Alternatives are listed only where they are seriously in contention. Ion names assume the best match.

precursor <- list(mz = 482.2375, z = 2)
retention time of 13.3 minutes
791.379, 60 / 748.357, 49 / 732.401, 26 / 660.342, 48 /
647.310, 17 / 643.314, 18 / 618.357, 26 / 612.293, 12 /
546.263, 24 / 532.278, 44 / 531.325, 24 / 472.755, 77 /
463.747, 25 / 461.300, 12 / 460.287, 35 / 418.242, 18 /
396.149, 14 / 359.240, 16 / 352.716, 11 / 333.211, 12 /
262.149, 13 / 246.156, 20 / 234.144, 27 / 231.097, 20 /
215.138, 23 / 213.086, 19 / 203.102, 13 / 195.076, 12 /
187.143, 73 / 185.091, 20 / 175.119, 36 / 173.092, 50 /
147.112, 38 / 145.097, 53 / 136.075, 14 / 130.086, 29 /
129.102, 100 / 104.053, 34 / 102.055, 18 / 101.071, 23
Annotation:
175.119  y1 +R
262.149  y2 +S
418.242  y4 +GV
532.278  y5 +N
660.342  y6 +Q
791.379  y7 +M
173.092  b2 +TA
643.314  y6-NH3
145.097  a2
101.071  Q immonium
104.053  M immonium
First choice: TAMQNGVSR
ID confidence: 99%
Mods: none; Molecular formula: C37H66N14O14S; Calculated mass: 962.4604 Da; Precursor error: +0.1 ppm; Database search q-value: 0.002; Precursor neutral mass: 962.460 Da; Termini: one end was not made by the enzyme

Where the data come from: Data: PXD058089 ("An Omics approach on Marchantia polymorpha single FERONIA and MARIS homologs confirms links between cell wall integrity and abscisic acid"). Sample source (organism): Marchantia polymorpha. enzyme=trypsin. Acquisition: HCD on Q Exactive Plus.